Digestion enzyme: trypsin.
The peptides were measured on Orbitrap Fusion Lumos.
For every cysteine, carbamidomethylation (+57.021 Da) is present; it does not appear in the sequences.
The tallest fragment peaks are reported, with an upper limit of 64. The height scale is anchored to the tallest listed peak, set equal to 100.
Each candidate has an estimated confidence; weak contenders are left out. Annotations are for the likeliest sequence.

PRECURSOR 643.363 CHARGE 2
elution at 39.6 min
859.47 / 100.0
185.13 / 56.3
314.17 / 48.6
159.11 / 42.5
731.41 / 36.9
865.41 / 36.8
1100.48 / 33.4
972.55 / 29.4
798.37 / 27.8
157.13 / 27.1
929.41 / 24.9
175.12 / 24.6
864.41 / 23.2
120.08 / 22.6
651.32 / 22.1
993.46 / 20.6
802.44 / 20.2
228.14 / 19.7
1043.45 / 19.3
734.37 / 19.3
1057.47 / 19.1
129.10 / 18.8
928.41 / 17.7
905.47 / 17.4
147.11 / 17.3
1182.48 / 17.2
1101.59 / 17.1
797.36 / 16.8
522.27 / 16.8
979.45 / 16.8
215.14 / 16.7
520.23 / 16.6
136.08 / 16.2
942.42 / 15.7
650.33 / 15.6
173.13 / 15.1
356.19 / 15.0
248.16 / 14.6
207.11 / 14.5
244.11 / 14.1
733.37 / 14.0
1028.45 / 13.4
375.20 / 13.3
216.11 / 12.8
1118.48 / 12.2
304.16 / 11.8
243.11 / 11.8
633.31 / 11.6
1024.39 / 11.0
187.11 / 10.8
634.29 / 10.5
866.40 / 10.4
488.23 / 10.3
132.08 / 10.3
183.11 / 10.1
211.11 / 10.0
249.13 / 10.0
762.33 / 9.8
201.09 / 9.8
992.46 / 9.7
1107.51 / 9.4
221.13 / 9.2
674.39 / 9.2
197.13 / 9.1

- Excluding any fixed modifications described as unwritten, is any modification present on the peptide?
  No reportable modification.

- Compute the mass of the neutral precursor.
  (m/z − 1.00728) × 2 = 1284.711 Da.

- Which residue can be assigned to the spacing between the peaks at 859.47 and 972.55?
  For a gap of 113.08, the match is leucine or isoleucine (L/I), with residue mass 113.08.

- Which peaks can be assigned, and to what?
  y1 147.11, y2 248.16, y7 674.39, y8 731.41, y9 802.44, y10 859.47, y11 972.55, y12 1101.59, b2 185.13, b3 314.17, y1-H2O 129.10, a2 157.13, internal AGN 243.11

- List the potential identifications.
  {"LAELGAGNGGVVTK": 0.99}

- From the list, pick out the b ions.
  b2 and b3.

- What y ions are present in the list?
  y1, y2, y7, y8, y9, y10, y11 and y12.

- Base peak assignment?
  m/z 859.47 is y10: the last 10 residues (GAGNGGVVTK), charge 1+.